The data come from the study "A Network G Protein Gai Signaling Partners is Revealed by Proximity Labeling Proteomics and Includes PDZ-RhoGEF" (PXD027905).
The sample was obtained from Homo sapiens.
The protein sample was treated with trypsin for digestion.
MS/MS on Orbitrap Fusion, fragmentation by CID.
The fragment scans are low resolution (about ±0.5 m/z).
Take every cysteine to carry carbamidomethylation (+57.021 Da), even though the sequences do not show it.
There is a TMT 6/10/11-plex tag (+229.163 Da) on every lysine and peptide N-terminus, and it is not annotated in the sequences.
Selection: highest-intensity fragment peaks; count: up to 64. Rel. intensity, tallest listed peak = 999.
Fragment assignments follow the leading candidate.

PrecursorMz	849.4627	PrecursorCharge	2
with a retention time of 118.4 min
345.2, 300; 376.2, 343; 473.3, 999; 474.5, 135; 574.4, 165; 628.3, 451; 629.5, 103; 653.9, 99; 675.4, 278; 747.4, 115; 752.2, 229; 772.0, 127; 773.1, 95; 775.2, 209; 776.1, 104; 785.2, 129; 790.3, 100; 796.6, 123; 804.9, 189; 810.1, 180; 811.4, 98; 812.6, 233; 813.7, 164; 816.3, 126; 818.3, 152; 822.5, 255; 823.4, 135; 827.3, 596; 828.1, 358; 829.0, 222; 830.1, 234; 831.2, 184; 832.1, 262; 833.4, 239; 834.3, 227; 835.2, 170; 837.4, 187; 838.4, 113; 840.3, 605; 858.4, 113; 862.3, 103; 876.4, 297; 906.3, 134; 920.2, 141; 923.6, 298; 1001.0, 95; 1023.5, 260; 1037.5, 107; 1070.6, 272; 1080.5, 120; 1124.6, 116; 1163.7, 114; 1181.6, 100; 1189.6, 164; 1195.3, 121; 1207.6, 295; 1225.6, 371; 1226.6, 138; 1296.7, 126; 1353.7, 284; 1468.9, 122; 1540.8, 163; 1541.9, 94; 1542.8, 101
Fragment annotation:
376.2 y1
473.3 y2
574.4 y3
675.4 y4
822.5 y5
923.6 y6
1070.6 y7
1296.7 y9
1353.7 y10
345.2 b1
628.3 b4
775.2 b5
876.4 b6
1023.5 b7
1124.6 b8
1225.6 b9
858.4 b6-H2O
1207.6 b9-H2O
747.4 a5
840.3 precursor-H2O^2
776.1 b5 iso1
823.4 y5 iso1
1226.6 b9 iso1
Candidate: DGPEFTFTTPK
Certainty: very high, 99%
PTMs: only the fixed ones | Mass error: +1.8 ppm | Bond coverage: 9 of 10 | Taxon: Homo sapiens | Neutral mass: 1696.911 Da | Residues the ladder does not order: P3-E4